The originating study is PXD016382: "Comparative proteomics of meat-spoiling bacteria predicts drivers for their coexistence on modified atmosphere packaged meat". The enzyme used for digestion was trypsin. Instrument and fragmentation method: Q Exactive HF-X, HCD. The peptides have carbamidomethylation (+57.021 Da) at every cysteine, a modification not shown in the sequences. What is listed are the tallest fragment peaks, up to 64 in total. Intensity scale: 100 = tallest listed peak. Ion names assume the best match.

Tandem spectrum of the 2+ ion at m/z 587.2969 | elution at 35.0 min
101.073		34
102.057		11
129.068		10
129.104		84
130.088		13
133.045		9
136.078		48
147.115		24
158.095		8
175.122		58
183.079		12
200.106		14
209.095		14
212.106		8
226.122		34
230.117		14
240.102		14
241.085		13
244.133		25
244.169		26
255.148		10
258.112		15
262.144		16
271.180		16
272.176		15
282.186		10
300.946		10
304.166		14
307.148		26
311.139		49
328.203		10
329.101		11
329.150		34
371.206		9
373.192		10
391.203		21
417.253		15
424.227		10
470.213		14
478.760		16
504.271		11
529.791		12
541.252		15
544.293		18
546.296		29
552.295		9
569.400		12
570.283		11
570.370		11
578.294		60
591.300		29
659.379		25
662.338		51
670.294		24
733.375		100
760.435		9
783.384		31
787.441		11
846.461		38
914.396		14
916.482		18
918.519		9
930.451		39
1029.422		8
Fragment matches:
102.057: imm. E
129.104: y1-H2O
130.088: y1-NH3
133.045: imm. C(cam)
136.078: imm. Y
147.115: y1
226.122: b2-H2O
244.133: b2
307.148: y2
373.192: b3-H2O
391.203: b3
470.213: y3
541.252: y4
670.294: y5
783.384: y6
930.451: y7
Peptide matches:
1) DKFIEAYCK | 90%
Modified residues: only the fixed ones
Calculated mass: 1172.5536 Da
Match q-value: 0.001
Probable second peptide in the scan: EAQIAASTMPR [z=2] - y1 175.122, y2 272.176, b3 329.150, y4 504.271, y5 591.300, y6 662.338, y7 733.375, y8 846.461